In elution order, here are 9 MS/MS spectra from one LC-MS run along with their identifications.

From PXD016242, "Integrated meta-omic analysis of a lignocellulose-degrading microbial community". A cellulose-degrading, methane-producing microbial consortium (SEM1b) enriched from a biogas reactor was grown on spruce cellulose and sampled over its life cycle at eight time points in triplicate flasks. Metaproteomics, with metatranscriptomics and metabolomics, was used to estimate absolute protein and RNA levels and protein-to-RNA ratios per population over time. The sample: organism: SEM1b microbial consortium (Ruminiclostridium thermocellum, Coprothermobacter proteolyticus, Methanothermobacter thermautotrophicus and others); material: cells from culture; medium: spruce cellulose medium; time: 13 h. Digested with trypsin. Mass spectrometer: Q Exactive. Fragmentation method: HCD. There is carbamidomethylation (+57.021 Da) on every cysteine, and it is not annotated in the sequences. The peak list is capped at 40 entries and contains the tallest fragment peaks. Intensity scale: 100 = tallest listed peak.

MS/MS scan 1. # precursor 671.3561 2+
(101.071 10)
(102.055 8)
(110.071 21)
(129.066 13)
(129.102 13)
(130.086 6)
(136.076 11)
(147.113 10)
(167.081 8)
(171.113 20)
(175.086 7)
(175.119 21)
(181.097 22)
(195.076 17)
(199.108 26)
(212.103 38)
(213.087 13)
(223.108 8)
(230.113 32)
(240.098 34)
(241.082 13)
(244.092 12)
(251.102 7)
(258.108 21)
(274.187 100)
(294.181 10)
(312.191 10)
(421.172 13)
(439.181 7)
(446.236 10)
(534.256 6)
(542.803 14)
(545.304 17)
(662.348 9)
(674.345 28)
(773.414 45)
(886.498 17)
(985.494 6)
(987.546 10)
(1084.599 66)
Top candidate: QEPTIVEVGDVR
Certainty: secure, 99%
Fragment matches: {"y2+": 274.187, "y10+": 1084.599, "y7+": 773.414, "b2-H2O+": 240.098, "a2+": 230.113, "y6+": 674.345, "int(PT)": 199.108, "int(PT-H2O)": 181.097, "b2+": 258.108, "y1+": 175.119, "int(PT-CO)": 171.113, "y5+": 545.304, "y8+": 886.498, "y10++": 542.803, "b2-NH3+": 241.082, "int(PTI-H2O)": 294.181, "y9+": 987.546, "a1+": 101.071, "int(PTI)": 312.191, "y4+": 446.236, "prec-H2O++": 662.348, "immonium E": 102.055, "b4-NH3+": 439.181}

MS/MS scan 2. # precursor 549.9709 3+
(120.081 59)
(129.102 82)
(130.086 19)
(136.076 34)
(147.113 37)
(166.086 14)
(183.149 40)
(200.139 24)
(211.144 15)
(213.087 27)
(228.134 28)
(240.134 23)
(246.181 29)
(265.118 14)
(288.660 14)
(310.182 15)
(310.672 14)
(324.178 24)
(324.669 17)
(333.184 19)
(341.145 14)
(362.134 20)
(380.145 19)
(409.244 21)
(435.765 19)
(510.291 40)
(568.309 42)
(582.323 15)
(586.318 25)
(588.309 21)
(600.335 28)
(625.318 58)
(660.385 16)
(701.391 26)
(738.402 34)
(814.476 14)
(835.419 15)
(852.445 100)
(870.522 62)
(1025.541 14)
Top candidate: EKINTPINLDTYVK
Certainty: secure, 99%
Fragment matches: {"y7+": 852.445, "y1-H2O+": 129.102, "y5+": 625.318, "b5-H2O+": 568.309, "int(PI-CO)": 183.149, "y4+": 510.291, "y1+": 147.113, "y6+": 738.402, "immonium Y": 136.076, "y2+": 246.181, "int(IN)": 228.134, "b5+": 586.318, "int(IN-CO)": 200.139, "b2-H2O+": 240.134, "y3+": 409.244, "int(DTY-H2O)": 362.134, "b6-H2O++": 333.184, "int(DTY)": 380.145, "y1-NH3+": 130.086, "int(PI)": 211.144, "y10++": 582.323, "y7-NH3+": 835.419, "int(TY)": 265.118}

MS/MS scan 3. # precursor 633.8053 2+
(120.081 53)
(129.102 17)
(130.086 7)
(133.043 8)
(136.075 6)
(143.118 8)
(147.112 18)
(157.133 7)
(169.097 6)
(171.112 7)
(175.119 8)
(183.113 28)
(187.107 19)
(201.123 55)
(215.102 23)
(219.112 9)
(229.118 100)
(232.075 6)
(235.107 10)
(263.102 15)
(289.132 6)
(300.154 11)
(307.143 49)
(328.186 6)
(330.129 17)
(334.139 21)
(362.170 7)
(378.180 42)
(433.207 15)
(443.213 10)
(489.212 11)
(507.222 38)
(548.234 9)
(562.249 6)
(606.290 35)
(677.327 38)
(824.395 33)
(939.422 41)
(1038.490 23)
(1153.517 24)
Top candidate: IDVDFAVEACK
Certainty: secure, 99%
Fragment matches: {"b2+": 229.118, "a2+": 201.123, "immonium F": 120.081, "y2+": 307.143, "y3+": 378.180, "y8+": 939.422, "y4+": 507.222, "y6+": 677.327, "y5+": 606.290, "y7+": 824.395, "y10+": 1153.517, "y9+": 1038.490, "int(DV)": 215.102, "int(DFA)": 334.139, "int(DV-CO)": 187.107, "y1+": 147.112, "int(DVD)": 330.129, "y1-H2O+": 129.102, "int(DF)": 263.102, "int(VDFA)": 433.207, "int(AVE)": 300.154, "y4-H2O+": 489.212, "b4+": 443.213, "int(DF-CO)": 235.107, "int(FA)": 219.112, "immonium C(cam)": 133.043, "int(AV-CO)": 143.118, "int(AV)": 171.112, "y1-NH3+": 130.086, "int(VDF)": 362.170, "y2-H2O+": 289.132, "b3+": 328.186, "int(AC)": 232.075}

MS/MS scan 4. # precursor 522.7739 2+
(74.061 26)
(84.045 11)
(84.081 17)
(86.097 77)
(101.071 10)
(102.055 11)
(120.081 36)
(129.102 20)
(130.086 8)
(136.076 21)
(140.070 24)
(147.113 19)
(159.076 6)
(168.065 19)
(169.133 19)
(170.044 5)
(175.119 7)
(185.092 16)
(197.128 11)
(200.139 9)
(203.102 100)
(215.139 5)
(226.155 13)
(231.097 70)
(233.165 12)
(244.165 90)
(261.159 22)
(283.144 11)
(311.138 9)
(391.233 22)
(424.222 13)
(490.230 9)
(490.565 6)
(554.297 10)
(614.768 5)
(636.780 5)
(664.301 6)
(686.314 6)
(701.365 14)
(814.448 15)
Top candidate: TELFYFPK
Certainty: secure, 99%
Fragment matches: {"a2+": 203.102, "y2+": 244.165, "immonium L/I": 86.097, "b2+": 231.097, "immonium F": 120.081, "a1+": 74.061, "int(LF)": 261.159, "y3+": 391.233, "immonium Y": 136.076, "y1-H2O+": 129.102, "y1+": 147.113, "immonium K-NH3": 84.081, "y6+": 814.448, "y5+": 701.365, "int(LFY)": 424.222, "y2-H2O+": 226.155, "int(LF-CO)": 233.165, "immonium E": 102.055, "immonium E-H2O": 84.045, "int(FY-CO)": 283.144, "y4+": 554.297, "int(FY)": 311.138, "y1-NH3+": 130.086}

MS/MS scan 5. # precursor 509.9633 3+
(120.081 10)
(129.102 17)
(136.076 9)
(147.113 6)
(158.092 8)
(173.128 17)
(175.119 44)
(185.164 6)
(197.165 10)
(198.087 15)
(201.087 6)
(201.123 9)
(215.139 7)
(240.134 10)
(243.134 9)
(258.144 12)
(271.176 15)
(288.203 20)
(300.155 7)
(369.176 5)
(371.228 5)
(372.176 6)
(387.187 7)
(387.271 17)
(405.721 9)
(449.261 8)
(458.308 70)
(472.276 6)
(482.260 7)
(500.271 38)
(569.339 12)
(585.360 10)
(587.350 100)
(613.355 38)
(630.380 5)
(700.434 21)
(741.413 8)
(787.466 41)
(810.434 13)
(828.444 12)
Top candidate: KEELIQSLEAVLR
Certainty: secure, 99%
Fragment matches: {"y5+": 587.350, "y4+": 458.308, "y1+": 175.119, "y7+": 787.466, "b5+": 613.355, "b4+": 500.271, "y6+": 700.434, "y2+": 288.203, "int(SL-CO)": 173.128, "y3+": 387.271, "y2-NH3+": 271.176, "b7-H2O+": 810.434, "b7+": 828.444, "b2+": 258.144, "y5-H2O+": 569.339, "a5+": 585.360, "b2-H2O+": 240.134, "b7-H2O++": 405.721, "int(SL)": 201.123, "int(EL)": 243.134, "b6+": 741.413, "y1-NH3+": 158.092, "y8-H2O++": 449.261, "b3+": 387.187, "int(EL-CO)": 215.139, "b4-H2O+": 482.260, "int(EAV)": 300.155, "int(EEL)": 372.176, "int(EA)": 201.087, "a4+": 472.276, "b3-H2O+": 369.176}

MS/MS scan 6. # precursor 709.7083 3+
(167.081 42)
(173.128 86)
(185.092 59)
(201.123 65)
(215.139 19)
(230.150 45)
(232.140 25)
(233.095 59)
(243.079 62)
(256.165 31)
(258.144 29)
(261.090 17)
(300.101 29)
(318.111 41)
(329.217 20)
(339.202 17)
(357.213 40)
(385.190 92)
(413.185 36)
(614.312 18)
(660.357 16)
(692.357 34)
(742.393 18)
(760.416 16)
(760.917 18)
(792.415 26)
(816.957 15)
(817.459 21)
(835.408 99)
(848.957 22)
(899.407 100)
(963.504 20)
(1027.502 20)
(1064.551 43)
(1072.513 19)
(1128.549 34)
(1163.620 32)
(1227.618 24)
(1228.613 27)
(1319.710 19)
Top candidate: EMGILTVGVVTKPFM(ox)FEGR
Certainty: probable, 90%
Fragment matches: {"y7+": 899.407, "y7-CH4SO+": 835.408, "b2-H2O+": 243.079, "a2+": 233.095, "y9-CH4SO+": 1064.551, "b3+": 318.111, "int(TVGV)": 357.213, "b4-H2O+": 413.185, "y9+": 1128.549, "y12++": 692.357, "y10-CH4SO+": 1163.620, "int(VGV)": 256.165, "b3-H2O+": 300.101, "int(TVG)": 258.144, "y10+ 13C": 1228.613, "y14++": 792.415, "y2+": 232.140, "y10+": 1227.618, "y15++": 848.957, "y15-CH4SO++ 13C": 817.459, "int(VTK)": 329.217, "y8+": 1027.502, "y8-CH4SO+": 963.504, "y12-CH4SO+": 1319.710, "y10++": 614.312, "y14-CH4SO++ 13C": 760.917, "b2+": 261.090, "y14-CH4SO++": 760.416, "y12-CH4SO++": 660.357, "y15-CH4SO++": 816.957}

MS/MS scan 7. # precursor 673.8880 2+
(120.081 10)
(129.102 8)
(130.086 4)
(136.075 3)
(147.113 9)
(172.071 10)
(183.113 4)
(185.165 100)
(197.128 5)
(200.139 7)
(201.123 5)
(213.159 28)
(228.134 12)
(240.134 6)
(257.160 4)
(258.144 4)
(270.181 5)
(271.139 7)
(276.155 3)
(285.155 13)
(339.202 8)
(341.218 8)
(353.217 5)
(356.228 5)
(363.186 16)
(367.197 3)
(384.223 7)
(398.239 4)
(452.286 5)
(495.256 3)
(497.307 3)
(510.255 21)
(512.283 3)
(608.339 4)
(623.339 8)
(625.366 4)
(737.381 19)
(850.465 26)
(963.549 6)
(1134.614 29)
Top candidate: LVGNILNIFSEK
Certainty: secure, 99%
Fragment matches: {"a2+": 185.165, "y10+": 1134.614, "b2+": 213.159, "y7+": 850.465, "y4+": 510.255, "y6+": 737.381, "y3+": 363.186, "int(GNI)": 285.155, "int(NI)": 228.134, "int(GN)": 172.071, "immonium F": 120.081, "y1+": 147.113, "y1-H2O+": 129.102, "y5+": 623.339, "int(NIL)": 341.218, "int(VGN)": 271.139, "int(NI-CO)": 200.139, "b4+": 384.223, "y8+": 963.549, "b3+": 270.181, "a4+": 356.228, "y2-H2O+": 258.144, "int(GNIL)": 398.239, "y11-H2O++": 608.339, "y1-NH3+": 130.086, "b4-NH3+": 367.197, "y2+": 276.155, "b5+": 497.307}

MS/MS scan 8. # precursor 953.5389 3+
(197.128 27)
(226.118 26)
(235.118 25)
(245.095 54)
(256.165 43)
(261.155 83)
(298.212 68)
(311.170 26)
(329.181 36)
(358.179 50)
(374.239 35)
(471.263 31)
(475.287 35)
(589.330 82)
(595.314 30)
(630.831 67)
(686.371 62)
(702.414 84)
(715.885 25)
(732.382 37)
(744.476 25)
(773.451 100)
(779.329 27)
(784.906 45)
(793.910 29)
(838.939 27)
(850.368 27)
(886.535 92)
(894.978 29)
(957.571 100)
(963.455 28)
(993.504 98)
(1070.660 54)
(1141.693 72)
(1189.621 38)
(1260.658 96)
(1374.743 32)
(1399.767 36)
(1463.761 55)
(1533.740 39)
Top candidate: IAILPHVSADGDALGSSLALALALNTLNK
Certainty: secure, 99%
Fragment matches: {"y7+": 773.451, "y9+": 957.571, "b13+": 1260.658, "y8+": 886.535, "y6+": 702.414, "y2+": 261.155, "y5+": 589.330, "y11+": 1141.693, "b3+": 298.212, "b13++": 630.831, "y10+": 1070.660, "int(ALA)": 256.165, "b12+": 1189.621, "int(LNT)": 329.181, "y4+": 475.287, "y3+": 374.239, "b12++": 595.314, "b17-H2O++": 793.910, "b19++": 894.978, "int(LNT-H2O)": 311.170, "b15++": 715.885, "int(PH)": 235.118, "b7+": 744.476}

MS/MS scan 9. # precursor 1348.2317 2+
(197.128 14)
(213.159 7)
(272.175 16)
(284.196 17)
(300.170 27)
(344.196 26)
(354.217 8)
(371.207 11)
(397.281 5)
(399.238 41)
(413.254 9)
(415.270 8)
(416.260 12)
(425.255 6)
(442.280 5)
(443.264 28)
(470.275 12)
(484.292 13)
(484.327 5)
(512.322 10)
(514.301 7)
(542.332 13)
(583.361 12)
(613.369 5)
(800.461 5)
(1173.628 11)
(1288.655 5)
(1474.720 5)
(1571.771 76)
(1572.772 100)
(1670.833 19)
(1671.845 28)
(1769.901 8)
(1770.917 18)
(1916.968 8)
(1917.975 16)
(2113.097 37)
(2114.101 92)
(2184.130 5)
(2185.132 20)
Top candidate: VLWIAPVFVVPGEDEMLALAEGALR
Certainty: secure, 99%
Fragment matches: {"y15+ 13C": 1572.772, "y20+ 13C": 2114.101, "y15+": 1571.771, "b3+": 399.238, "y20+": 2113.097, "y16+ 13C": 1671.845, "int(PVFV)": 443.264, "int(PVF)": 344.196, "y16+": 1670.833, "y17+ 13C": 1770.917, "y18+ 13C": 1917.975, "int(LWIA)": 484.292, "int(PVFVV)": 542.332, "b5+": 583.361, "y4+": 416.260, "y11+": 1173.628, "int(WIA)": 371.207, "b4+": 512.322, "int(LWI)": 413.254, "y17+": 1769.901, "y18+": 1916.968, "b2+": 213.159, "y12+": 1288.655, "y14+": 1474.720, "y21+": 2184.130, "y8+": 800.461, "a4+": 484.327}